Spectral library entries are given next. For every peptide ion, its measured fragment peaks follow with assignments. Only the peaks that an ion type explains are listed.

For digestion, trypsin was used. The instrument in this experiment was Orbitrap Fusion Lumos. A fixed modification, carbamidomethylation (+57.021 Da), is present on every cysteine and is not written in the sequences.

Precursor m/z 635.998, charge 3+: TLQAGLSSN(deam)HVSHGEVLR
172.11 3 int QA-CO
175.12 8 y1
187.14 69 a2
200.10 6 int QA
215.14 18 b2
242.15 7 int LQ
325.19 5 b3-H2O
343.20 12 b3
387.27 3 y3
399.22 3 y7^2
414.23 6 b4
517.28 13 y9^2
564.62 6 y16^3
573.34 11 y5
574.79 5 y10^2
618.31 12 y11^2
652.82 5 y12-H2O^2
661.83 41 y12^2
710.39 9 y6
718.37 11 y13^2
737.87 7 y14-H2O^2
746.88 70 y14^2
773.39 6 y15-H2O^2
782.40 100 y15^2
797.43 37 y7
837.42 24 y16-H2O^2
837.91 72 y16-NH3^2
846.43 38 y16^2
896.49 12 y8
1033.55 10 y9
1148.58 3 y10
1235.61 4 y11
1322.64 6 y12
Conf.: very strong